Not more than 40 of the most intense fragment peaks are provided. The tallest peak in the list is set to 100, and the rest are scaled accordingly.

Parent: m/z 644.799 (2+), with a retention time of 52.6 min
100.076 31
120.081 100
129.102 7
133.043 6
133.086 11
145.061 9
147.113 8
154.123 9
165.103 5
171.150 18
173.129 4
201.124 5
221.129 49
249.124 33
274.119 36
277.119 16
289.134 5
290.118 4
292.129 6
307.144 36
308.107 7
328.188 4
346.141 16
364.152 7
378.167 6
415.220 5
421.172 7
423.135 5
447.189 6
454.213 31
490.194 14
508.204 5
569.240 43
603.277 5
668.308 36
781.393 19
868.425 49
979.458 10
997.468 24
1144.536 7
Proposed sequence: [Carbamyl]-TFESLVDFC[Carbamidomethyl]K
Probability: 0.90
Not ruled out: none
Formula: C57H85N13O19S
Calculated mass: 1287.5805 Da
Intensity explained: 81%
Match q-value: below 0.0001
From protein: Hydroxyacyl-coenzyme A dehydrogenase, mitochondrial (Hadh, Q61425)
Species: Mus musculus
Precursor neutral mass: 1287.583 Da
Order taken from the database: none
Identified fragments:
| m/z | ion |
|---|---|
| 120.081 | imm. F |
| 868.425 | y7 |
| 569.240 | y4 |
| 274.119 | b2-H2O |
| 307.144 | y2 |
| 668.308 | y5 |
| 249.124 | internal FE-CO |
| 454.213 | y3 |
| 997.468 | y8 |
| 781.393 | y6 |
| 277.119 | internal FE |
| 346.141 | internal FES-H2O |
| 490.194 | b4-H2O |
| 979.458 | y8-H2O |
| 145.061 | b1 |
| 147.113 | y1 |
| 364.152 | internal FES |
| 308.107 | internal FC[Carbamidomethyl] |
| 421.172 | b3 |
| 129.102 | y1-H2O |
| 1144.536 | y9 |
| 133.043 | imm. C(cam) |
| 292.129 | b2 |
| 603.277 | b5-H2O |
| 423.135 | internal DFC[Carbamidomethyl] |
| 289.134 | y2-H2O |
| 415.220 | internal SLVD |
| 201.124 | internal SL |
| 508.204 | b4 |
| 173.129 | internal SL-CO |
| 290.118 | y2-NH3 |
| 328.188 | internal LVD |

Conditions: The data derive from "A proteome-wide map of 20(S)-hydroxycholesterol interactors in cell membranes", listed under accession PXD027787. Sample species: Mus musculus. Experimental condition: strain: NIH3T3; material: cell lysate; extract: biotinylated 20(S)-hydroxycholesterol probe pulldown. Protease used: trypsin. Tandem mass spectra were obtained by HCD.